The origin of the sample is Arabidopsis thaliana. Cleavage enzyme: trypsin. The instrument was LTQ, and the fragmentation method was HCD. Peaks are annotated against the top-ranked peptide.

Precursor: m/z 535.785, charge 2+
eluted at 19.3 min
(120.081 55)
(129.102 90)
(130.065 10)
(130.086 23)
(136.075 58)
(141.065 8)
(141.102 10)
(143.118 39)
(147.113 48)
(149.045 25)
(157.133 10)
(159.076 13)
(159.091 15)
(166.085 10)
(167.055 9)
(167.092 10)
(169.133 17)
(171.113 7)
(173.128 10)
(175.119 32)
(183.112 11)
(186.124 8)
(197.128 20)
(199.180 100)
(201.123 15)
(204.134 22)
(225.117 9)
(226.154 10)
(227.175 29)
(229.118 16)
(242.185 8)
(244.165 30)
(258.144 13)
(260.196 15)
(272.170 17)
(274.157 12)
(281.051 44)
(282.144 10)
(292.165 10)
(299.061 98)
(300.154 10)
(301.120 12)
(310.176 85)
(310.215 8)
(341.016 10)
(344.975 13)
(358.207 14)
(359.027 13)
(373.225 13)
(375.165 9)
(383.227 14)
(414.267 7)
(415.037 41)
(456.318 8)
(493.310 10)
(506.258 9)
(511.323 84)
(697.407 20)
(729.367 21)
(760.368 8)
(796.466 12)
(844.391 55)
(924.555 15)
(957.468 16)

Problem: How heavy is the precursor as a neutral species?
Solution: 1069.555 Da = 2 × (m/z − 1.00728).

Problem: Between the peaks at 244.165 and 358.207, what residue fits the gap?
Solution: The match is asparagine (N): gap 114.042, residue mass 114.043.

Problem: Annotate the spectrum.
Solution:
147.113,y_1
244.165,y_2
358.207,y_3
729.367,y_6
844.391,y_7
957.468,y_8
227.175,b_2
129.102,y_1-18
130.086,y_1-17
226.154,y_2-18
199.180,a_2
300.154,int LDA
159.091,W immonium

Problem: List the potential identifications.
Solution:
#1 LLDANWNPK - 99%

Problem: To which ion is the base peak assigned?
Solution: The m/z 199.180 peak is a_2, meaning the first 2 residues (LL), charge 1+, minus CO.